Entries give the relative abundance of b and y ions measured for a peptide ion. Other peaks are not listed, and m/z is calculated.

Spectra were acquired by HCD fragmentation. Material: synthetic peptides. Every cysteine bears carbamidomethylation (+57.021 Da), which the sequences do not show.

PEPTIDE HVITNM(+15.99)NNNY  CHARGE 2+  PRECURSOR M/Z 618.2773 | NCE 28
350.219 ... 100 <b3>
237.135 ... 82 <b2>
712.345 ... 79 <b6>
940.431 ... 75 <b8>
527.740 ... 70 <b9^2>
470.719 ... 63 <b8^2>
826.388 ... 51 <b7>
565.309 ... 49 <b5>
296.124 ... 44 <y2>
451.266 ... 37 <b4>
1054.474 ... 30 <b9>
182.081 ... 28 <y1>
356.676 ... 22 <b6^2>
413.697 ... 14 <b7^2>
410.167 ... 9 <y3>
886.336 ... 7 <y7>
524.210 ... 6 <y4>
785.288 ... 5 <y6>

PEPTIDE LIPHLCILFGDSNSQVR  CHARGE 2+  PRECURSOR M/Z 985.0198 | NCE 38
690.353 ... 100 <y6>
1395.669 ... 60 <y12>
1009.470 ... 58 <y9>
1122.554 ... 56 <y10>
862.401 ... 52 <y8>
175.119 ... 45 <y1>
1508.753 ... 36 <y13>
1235.638 ... 29 <y11>
227.175 ... 14 <b2>
461.287 ... 13 <b4>
734.402 ... 12 <b6>
805.380 ... 11 <y7>
823.409 ... 5 <y14^2>
603.321 ... 4 <y5>
489.278 ... 4 <y4>

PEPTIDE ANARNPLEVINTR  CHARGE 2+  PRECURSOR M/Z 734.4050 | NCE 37
941.541 ... 100 <y8>
866.448 ... 67 <b8>
175.119 ... 62 <y1>
1055.584 ... 42 <y9>
186.087 ... 41 <b2>
965.516 ... 38 <b9>
413.226 ... 37 <b4>
602.362 ... 37 <y5>
527.268 ... 26 <b5>
731.405 ... 20 <y6>
1078.600 ... 19 <b10>
503.294 ... 16 <y4>
433.728 ... 13 <b8^2>
257.124 ... 13 <b3>
641.865 ... 12 <y11^2>
390.210 ... 12 <y3>
276.167 ... 12 <y2>
844.489 ... 12 <y7>
737.405 ... 10 <b7>
1192.643 ... 9 <b11>
483.262 ... 6 <b9^2>
471.274 ... 5 <y8^2>
312.664 ... 4 <b6^2>
369.206 ... 3 <b7^2>

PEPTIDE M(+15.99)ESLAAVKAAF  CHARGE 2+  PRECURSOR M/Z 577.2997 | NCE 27
277.085 ... 100 <b2>
677.398 ... 79 <y7>
877.514 ... 62 <y9>
436.255 ... 58 <y4>
606.361 ... 52 <y6>
364.117 ... 49 <b3>
166.086 ... 40 <y1>
535.324 ... 34 <y5>
790.482 ... 32 <y8>
459.242 ... 27 <b9^2>
718.344 ... 20 <b7>
494.760 ... 18 <b10^2>
237.123 ... 16 <y2>
988.513 ... 16 <b10>
619.276 ... 16 <b6>
548.238 ... 16 <b5>
917.476 ... 12 <b9>
477.201 ... 10 <b4>
1006.557 ... 10 <y10>
308.160 ... 4 <y3>
503.782 ... 3 <y10^2>
339.203 ... 2 <y7^2>
423.723 ... 2 <b8^2>
846.439 ... 2 <b8>

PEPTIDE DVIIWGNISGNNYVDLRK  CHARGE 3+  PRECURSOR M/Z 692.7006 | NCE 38
215.103 ... 100 <b2>
416.298 ... 80 <y3>
1165.596 ... 62 <y10>
328.187 ... 57 <b3>
1078.564 ... 29 <y9>
531.325 ... 22 <y4>
630.393 ... 16 <y5>
1449.745 ... 14 <y13>
907.500 ... 13 <y7>
793.457 ... 11 <y6>
303.214 ... 10 <y2>
583.302 ... 10 <y10^2>
1278.680 ... 9 <y11>
147.113 ... 8 <y1>
1021.543 ... 8 <y8>
725.376 ... 6 <y13^2>
441.271 ... 5 <b4>
1392.723 ... 5 <y12>
818.416 ... 4 <y14^2>
539.786 ... 3 <y9^2>
627.350 ... 2 <b5>
1635.824 ... 2 <y14>
639.844 ... 2 <y11^2>
696.865 ... 2 <y12^2>
684.372 ... 2 <b6>

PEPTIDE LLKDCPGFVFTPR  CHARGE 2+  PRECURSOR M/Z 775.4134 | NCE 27
662.329 ... 100 <y11^2>
920.499 ... 57 <y8>
1195.556 ... 44 <y10>
1080.530 ... 28 <y9>
630.328 ... 24 <b5>
470.297 ... 23 <b4>
718.871 ... 23 <y12^2>
1323.651 ... 11 <y11>
272.172 ... 10 <y2>
373.219 ... 10 <y3>
520.288 ... 10 <y4>
175.119 ... 9 <y1>
227.175 ... 7 <b2>
823.446 ... 7 <y7>
619.356 ... 6 <y5>
1030.539 ... 4 <b9>
1177.607 ... 3 <b10>

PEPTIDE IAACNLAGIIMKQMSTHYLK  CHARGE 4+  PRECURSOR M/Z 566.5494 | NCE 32
810.934 ... 100 <y14^2>
775.415 ... 99 <y13^2>
185.128 ... 49 <b2>
924.497 ... 49 <y16^2>
530.239 ... 44 <b5>
690.362 ... 42 <y11^2>
633.820 ... 32 <y10^2>
1007.498 ... 25 <y8>
879.439 ... 25 <y7>
867.476 ... 23 <y15^2>
748.399 ... 23 <y6>
568.300 ... 22 <y9^2>
147.113 ... 17 <y1>
643.323 ... 17 <b6>
1135.593 ... 16 <y9>
746.904 ... 15 <y12^2>
1266.633 ... 14 <y10>
1004.512 ... 13 <y17^2>
670.011 ... 13 <y17^3>
260.197 ... 10 <y2>
517.279 ... 9 <y13^3>
423.260 ... 9 <y3>
256.166 ... 8 <b3>
560.319 ... 8 <y4>
540.958 ... 8 <y14^3>
771.382 ... 6 <b8>
498.272 ... 5 <y12^3>
714.360 ... 5 <b7>

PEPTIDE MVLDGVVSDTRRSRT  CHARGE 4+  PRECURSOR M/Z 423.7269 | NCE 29
487.930 ... 100 <y13^3>
674.850 ... 53 <y12^2>
411.893 ... 47 <y11^3>
617.337 ... 30 <y11^2>
520.953 ... 30 <y14^3>
450.236 ... 29 <y12^3>
539.292 ... 25 <y9^2>
120.066 ... 23 <y1>
615.317 ... 19 <b6>
231.116 ... 18 <b2>
388.728 ... 15 <y6^2>
489.757 ... 10 <y8^2>
731.392 ... 10 <y13^2>
259.488 ... 6 <y6^3>
588.826 ... 5 <y10^2>
359.863 ... 3 <y9^3>
392.886 ... 2 <y10^3>

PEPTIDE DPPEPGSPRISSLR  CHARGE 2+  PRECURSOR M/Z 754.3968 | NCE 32
696.883 ... 100 <y13^2>
535.309 ... 8 <y10^2>
648.357 ... 3 <y12^2>
599.831 ... 1 <y11^2>
175.119 ... 1 <y1>
1069.611 ... 1 <y10>
439.182 ... 1 <b4>
213.087 ... 1 <b2>

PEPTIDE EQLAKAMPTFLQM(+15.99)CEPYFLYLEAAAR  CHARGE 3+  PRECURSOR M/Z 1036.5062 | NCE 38
1313.689 ... 100 <y11>
793.420 ... 37 <y7>
388.230 ... 34 <y4>
906.504 ... 31 <y8>
175.119 ... 28 <y1>
258.108 ... 27 <b2>
1053.573 ... 26 <y9>
630.357 ... 22 <y6>
517.273 ... 21 <y5>
1602.762 ... 17 <y13>
1442.731 ... 17 <y12>
641.362 ... 14 <b6>
371.193 ... 14 <b3>
1216.636 ... 12 <y10>
772.402 ... 11 <b7>
317.193 ... 9 <y3>
246.156 ... 8 <y2>
442.230 ... 7 <b4>
1425.705 ... 4 <y24^2>
1117.571 ... 4 <b10>
570.325 ... 4 <b5>
1230.655 ... 3 <b11>
970.503 ... 3 <b9>

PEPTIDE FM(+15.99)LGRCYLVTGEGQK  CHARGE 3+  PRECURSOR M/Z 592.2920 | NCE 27
740.882 ... 100 <y13^2>
619.305 ... 80 <y6>
718.373 ... 57 <y7>
684.340 ... 36 <y12^2>
518.257 ... 32 <y5>
529.252 ... 31 <b8^2>
295.111 ... 24 <b2>
472.710 ... 22 <b7^2>
814.400 ... 19 <y14^2>
1057.496 ... 18 <b8>
831.457 ... 12 <y8>
944.412 ... 12 <b7>
578.786 ... 10 <b9^2>
332.193 ... 9 <y3>
147.113 ... 8 <y1>
408.195 ... 4 <b3>
1156.564 ... 3 <b9>
629.310 ... 3 <b10^2>
310.156 ... 3 <y6^2>
497.764 ... 2 <y9^2>
461.235 ... 2 <y4>